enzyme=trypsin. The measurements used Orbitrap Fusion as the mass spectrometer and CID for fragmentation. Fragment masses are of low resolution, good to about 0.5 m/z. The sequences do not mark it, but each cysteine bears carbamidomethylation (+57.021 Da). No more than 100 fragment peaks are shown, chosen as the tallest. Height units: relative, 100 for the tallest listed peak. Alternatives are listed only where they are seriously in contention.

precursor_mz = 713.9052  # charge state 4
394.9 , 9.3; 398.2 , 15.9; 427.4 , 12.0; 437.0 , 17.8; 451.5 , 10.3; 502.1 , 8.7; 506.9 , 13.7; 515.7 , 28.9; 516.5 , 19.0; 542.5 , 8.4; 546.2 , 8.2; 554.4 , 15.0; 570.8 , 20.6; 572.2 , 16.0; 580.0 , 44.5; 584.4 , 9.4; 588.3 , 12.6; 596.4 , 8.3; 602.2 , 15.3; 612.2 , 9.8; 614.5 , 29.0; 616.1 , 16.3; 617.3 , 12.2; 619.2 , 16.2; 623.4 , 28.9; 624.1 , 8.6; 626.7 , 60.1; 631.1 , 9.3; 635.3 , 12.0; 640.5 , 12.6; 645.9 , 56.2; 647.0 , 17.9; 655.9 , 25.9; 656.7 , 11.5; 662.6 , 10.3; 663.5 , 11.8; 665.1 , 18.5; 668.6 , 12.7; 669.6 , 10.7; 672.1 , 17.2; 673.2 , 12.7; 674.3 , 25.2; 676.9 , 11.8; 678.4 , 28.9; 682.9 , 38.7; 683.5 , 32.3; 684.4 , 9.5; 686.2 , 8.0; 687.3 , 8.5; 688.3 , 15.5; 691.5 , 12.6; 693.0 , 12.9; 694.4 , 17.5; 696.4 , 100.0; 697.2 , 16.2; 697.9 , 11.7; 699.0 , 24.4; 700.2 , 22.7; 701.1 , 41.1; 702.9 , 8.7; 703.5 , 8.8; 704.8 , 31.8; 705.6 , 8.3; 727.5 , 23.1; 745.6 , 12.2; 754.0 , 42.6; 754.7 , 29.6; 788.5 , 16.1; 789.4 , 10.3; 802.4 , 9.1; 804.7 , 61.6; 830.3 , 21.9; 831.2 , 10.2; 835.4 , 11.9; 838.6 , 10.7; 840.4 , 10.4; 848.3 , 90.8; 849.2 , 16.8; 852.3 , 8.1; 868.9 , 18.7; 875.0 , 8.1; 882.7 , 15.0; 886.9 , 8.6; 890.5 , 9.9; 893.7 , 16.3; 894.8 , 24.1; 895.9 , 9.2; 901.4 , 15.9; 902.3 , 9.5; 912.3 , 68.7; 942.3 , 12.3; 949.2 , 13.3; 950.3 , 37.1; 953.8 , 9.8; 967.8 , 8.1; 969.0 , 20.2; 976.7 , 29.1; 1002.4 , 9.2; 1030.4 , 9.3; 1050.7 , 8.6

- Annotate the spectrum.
  y7 (838.6), y12 2+ (626.7), y13 2+ +L (682.9), y15 2+ +AA (754.0), y16 2+ +T (804.7), y17 2+ +S (848.3), y18 2+ +Q (912.3), y19 2+ +E (976.7), b7 (788.5), b8 +L (901.4), b10 2+ +EQ (580.0), b7 isotope (789.4), b8 isotope (902.3)

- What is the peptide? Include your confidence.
  FRQLAGDLEQSTAALVAATAVRPLEPK
Match probability: 0.99
Other possibilities: nothing close

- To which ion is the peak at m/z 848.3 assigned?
  m/z 848.3 is assigned as y17 2+, that is, the last 17 residues (STAALVAATAVRPLEPK), charge 2+.